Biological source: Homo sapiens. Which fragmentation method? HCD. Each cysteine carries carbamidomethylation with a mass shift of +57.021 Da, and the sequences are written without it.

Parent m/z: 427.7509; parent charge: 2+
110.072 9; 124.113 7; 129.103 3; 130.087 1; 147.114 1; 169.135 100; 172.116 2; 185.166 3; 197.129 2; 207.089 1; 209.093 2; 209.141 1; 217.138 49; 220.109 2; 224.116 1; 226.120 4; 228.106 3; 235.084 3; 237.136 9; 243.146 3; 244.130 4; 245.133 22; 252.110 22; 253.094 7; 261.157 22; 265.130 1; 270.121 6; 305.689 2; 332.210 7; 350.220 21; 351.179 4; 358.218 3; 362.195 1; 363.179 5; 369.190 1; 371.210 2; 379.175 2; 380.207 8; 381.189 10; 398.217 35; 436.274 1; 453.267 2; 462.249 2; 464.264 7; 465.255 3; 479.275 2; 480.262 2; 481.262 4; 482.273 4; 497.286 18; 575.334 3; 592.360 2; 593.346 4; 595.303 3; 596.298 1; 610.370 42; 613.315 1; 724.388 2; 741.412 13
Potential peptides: {"LMLVHNK": 0.99}
Modified residues: none | Chemical formula: C38H67N11O9S | Monoisotopic mass: 853.4844 Da | Share of listed intensity explained: 64% | Protein match: Glucosamine-6-phosphate deaminase 1 (GNPDA1, P46926) | Position in protein: 258-264 | Measured neutral mass: 853.487 Da | Order taken from the database: none
Fragment ions:
110.072 9 = imm. H; 124.113 7 = none; 129.103 3 = y1-H2O; 130.087 1 = y1-NH3; 147.114 1 = y1; 169.135 100 = none; 172.116 2 = none; 185.166 3 = none; 197.129 2 = none; 207.089 1 = none; 209.093 2 = none; 209.141 1 = VH-CO internal; 217.138 49 = a2; 220.109 2 = none; 224.116 1 = HN-CO internal; 226.120 4 = none; 228.106 3 = none; 235.084 3 = none; 237.136 9 = VH internal; 243.146 3 = y2-H2O; 244.130 4 = y2-NH3; 245.133 22 = b2; 252.110 22 = HN internal; 253.094 7 = none; 261.157 22 = y2; 265.130 1 = none; 270.121 6 = none; 305.689 2 = y5^2; 332.210 7 = none; 350.220 21 = LVH internal; 351.179 4 = VHN internal; 358.218 3 = b3; 362.195 1 = none; 363.179 5 = none; 369.190 1 = none; 371.210 2 = y6^2; 379.175 2 = none; 380.207 8 = y3-H2O; 381.189 10 = y3-NH3; 398.217 35 = y3; 436.274 1 = none; 453.267 2 = none; 462.249 2 = none; 464.264 7 = LVHN internal; 465.255 3 = none; 479.275 2 = y4-H2O; 480.262 2 = y4-NH3; 481.262 4 = MLVH internal; 482.273 4 = none; 497.286 18 = y4; 575.334 3 = none; 592.360 2 = none; 593.346 4 = y5-NH3; 595.303 3 = none; 596.298 1 = none; 610.370 42 = y5; 613.315 1 = none; 724.388 2 = y6-NH3; 741.412 13 = y6